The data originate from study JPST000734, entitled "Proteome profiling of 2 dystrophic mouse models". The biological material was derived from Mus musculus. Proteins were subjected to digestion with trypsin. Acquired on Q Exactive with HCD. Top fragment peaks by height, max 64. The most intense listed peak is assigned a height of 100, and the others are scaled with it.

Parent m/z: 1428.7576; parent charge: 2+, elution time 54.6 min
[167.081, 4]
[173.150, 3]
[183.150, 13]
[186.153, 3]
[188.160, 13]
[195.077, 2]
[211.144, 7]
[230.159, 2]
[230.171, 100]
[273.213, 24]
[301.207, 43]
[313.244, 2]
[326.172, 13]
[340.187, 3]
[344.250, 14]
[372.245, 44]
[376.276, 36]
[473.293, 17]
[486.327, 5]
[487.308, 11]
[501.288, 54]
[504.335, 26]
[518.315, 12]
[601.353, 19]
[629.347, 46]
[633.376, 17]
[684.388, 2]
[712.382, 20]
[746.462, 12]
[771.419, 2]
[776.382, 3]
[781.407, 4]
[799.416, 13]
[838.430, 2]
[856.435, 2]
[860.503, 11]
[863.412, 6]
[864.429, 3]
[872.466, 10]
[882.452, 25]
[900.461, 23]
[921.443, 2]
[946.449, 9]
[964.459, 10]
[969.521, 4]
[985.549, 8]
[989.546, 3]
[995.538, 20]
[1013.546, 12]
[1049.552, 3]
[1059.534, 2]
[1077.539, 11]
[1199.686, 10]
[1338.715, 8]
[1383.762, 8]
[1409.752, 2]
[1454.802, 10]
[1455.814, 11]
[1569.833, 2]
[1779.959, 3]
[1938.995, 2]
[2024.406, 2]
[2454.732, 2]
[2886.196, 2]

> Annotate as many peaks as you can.
376.276 (y1+) | 504.335 (y2+) | 633.376 (y3+) | 746.462 (y4+) | 860.503 (y5+) | 989.546 (y6+) | 1199.686 (y8+) | 1383.762 (y10+) | 1454.802 (y11+) | 1569.833 (y12+) | 1779.959 (y14+) | 301.207 (b1+) | 372.245 (b2+) | 501.288 (b3+) | 629.347 (b4+) | 776.382 (b5+) | 863.412 (b6+) | 964.459 (b7+) | 1077.539 (b8+) | 486.327 (y2-H2O+) | 487.308 (y2-NH3+) | 712.382 (b5-CH4SO+) | 799.416 (b6-CH4SO+) | 900.461 (b7-CH4SO+) | 946.449 (b7-H2O+) | 1013.546 (b8-CH4SO+) | 1059.534 (b8-H2O+) | 1338.715 (b11-CH4SO+) | 1409.752 (b12-CH4SO+) | 273.213 (a1+) | 344.250 (a2+) | 473.293 (a3+) | 601.353 (a4+) | 1049.552 (a8+) | 183.150 (LP-CO internal) | 211.144 (LP internal) | 326.172 (PID internal) | 340.187 (PLE internal) | 230.171 (tag ion) | 1455.814 (y11+ M+1)

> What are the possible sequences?
  (tmt)-AAEQM(ox)STLPIDAPSPLENLEQK(tmt): 0.99

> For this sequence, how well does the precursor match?
That is an error of +0.5 ppm, since the calculated m/z is 1428.7569.

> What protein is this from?
Microtubule-associated protein 4 (Map4, P27546), residues 604 to 625.

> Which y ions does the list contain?
y1, y2, y3, y4, y5, y6, y8, y10, y11, y12 and y14.

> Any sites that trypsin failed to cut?
It has none.